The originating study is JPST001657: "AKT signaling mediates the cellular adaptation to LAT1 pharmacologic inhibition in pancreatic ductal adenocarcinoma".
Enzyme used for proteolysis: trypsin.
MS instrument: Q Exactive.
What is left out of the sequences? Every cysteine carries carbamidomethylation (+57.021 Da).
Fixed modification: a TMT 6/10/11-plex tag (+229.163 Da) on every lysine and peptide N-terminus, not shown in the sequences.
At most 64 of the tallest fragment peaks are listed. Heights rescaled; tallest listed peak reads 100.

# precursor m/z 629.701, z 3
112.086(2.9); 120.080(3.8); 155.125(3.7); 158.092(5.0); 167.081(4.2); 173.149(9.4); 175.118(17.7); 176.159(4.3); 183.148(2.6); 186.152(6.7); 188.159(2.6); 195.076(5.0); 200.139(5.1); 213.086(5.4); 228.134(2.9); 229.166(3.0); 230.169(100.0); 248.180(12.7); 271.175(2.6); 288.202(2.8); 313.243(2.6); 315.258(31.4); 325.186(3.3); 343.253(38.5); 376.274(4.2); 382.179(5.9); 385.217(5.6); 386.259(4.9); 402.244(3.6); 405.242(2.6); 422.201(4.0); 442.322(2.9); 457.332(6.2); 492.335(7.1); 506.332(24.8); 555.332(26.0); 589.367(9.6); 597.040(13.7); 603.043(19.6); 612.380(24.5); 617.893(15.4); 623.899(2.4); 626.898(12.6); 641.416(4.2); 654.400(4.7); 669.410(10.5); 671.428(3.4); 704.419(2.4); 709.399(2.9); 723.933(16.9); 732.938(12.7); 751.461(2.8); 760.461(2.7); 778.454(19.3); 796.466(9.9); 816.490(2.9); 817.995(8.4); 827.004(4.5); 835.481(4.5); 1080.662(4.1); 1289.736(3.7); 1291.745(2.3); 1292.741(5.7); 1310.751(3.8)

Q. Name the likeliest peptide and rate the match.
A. LPDVKPS[Phospho]PINLR
ID confidence: almost certain

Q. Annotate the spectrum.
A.
230.169	tag ion
343.253	b1
315.258	a1
555.332	b3
506.332	b5^2+
612.380	y5
778.454	y7-H3PO4
175.118	y1
723.933	y11-H3PO4^2+
617.893	y9-H3PO4^2+
597.040	p-H3PO4^3+
669.410	internal PDVK
589.367	b7-H3PO4^2+
457.332	internal VK
385.217	y3-NH3
213.086	internal PD
200.139	internal IN-CO
158.092	y1-NH3
654.400	b4
402.244	y3
325.186	internal PIN
228.134	internal IN
112.086	imm(R-NH3)
288.202	y2
751.461	b10-H3PO4^2+
271.175	y2-NH3